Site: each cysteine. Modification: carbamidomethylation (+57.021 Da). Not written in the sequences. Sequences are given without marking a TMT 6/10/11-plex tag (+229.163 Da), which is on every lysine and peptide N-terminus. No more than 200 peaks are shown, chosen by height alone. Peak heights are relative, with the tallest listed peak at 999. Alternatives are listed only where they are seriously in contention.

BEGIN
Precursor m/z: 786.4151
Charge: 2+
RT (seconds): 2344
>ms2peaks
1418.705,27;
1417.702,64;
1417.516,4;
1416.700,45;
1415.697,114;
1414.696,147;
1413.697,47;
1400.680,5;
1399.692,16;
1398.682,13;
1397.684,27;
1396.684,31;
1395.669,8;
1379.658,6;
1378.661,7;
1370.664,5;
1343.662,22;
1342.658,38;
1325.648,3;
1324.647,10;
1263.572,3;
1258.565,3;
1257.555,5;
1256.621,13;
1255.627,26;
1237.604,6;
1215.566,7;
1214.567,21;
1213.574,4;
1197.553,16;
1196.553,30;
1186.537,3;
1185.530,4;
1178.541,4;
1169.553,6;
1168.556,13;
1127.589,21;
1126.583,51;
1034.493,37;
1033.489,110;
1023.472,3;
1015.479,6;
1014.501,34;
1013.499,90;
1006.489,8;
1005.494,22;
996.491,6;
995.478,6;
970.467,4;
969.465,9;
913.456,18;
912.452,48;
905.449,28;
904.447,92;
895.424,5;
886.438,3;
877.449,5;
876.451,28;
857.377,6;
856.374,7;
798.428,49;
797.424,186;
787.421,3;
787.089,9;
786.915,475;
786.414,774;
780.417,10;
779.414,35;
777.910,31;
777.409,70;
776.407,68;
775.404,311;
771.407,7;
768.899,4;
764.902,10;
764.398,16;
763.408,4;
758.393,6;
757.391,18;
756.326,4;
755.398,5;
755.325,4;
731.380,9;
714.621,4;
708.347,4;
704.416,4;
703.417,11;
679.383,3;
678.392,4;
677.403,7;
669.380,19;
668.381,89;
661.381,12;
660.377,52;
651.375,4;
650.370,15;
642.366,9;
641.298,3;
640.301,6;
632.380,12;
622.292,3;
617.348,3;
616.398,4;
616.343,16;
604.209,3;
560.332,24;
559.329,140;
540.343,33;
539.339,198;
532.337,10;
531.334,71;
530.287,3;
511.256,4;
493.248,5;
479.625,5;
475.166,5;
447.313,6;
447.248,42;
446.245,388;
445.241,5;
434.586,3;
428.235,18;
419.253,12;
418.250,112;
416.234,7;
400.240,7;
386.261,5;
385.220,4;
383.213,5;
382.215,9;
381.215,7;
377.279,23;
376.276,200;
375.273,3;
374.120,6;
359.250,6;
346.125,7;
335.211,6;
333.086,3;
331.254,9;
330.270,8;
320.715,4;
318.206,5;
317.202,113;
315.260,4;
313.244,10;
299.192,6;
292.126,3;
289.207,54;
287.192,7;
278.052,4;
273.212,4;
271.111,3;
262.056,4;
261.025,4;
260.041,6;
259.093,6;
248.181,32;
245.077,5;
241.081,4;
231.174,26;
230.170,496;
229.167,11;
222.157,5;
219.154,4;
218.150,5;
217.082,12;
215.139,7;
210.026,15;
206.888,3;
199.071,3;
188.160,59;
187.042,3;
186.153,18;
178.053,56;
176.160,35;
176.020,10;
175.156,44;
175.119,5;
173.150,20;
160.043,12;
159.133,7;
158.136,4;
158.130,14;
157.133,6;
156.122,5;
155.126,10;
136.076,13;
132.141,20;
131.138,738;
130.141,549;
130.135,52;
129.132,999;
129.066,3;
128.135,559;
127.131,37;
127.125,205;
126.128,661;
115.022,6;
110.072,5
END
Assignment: SEITDEEYK (0.99)
Mods: only the fixed ones
Precursor mass error: +1.5 ppm
Measured neutral mass: 1570.816 Da
Order not shown by the fragments: none
Fragment annotation: 376.276: y1 | 539.339: y2 | 668.381: y3 | 797.424: y4 | 912.452: y5 | 1013.499: y6 | 1126.583: y7 | 1255.627: y8 | 317.202: b1 | 446.245: b2 | 559.329: b3 | 660.377: b4 | 775.404: b5 | 904.447: b6 | 1033.489: b7 | 1196.553: b8 | 359.250: y1-NH3 | 650.370: y3-H2O | 779.414: y4-H2O | 895.424: y5-NH3 | 428.235: b2-H2O | 642.366: b4-H2O | 757.391: b5-H2O | 886.438: b6-H2O | 1015.479: b7-H2O | 1178.541: b8-H2O | 289.207: a1 | 418.250: a2 | 531.334: a3 | 632.380: a4 | 876.451: a6 | 1005.494: a7 | 1168.556: a8 | 777.409: prec-H2O++ | 786.414: prec++ | 199.071: internal-TD-H2O | 215.139: internal-IT | 217.082: internal-TD | 241.081: internal-EE-H2O | 245.077: internal-DE | 259.093: internal-EE | 346.125: internal-TDE | 374.120: internal-DEE | 475.166: internal-TDEE | 136.076: imm Y | 230.170: cleaved tag | 126.128: reporter | 127.125: reporter | 127.131: reporter | 128.135: reporter | 129.132: reporter | 130.135: reporter | 130.141: reporter | 131.138: reporter | 132.141: reporter M+1 | 231.174: cleaved tag M+1 | 318.206: b1 M+1 | 377.279: y1 M+1 | 419.253: a2 M+1 | 447.248: b2 M+1 | 532.337: a3 M+1 | 540.343: y2 M+1 | 560.332: b3 M+1 | 651.375: y3-H2O M+1 | 661.381: b4 M+1 | 669.380: y3 M+1 | 758.393: b5-H2O M+1 | 776.407: b5 M+1 | 777.910: prec-H2O++ M+1 | 780.417: y4-H2O M+1 | 786.915: prec++ M+1 | 787.421: prec++ M+2 | 798.428: y4 M+1 | 877.449: a6 M+1 | 905.449: b6 M+1 | 913.456: y5 M+1 | 1006.489: a7 M+1 | 1014.501: y6 M+1 | 1034.493: b7 M+1 | 1127.589: y7 M+1 | 1169.553: a8 M+1 | 1197.553: b8 M+1 | 1256.621: y8 M+1

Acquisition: enzyme=trypsin.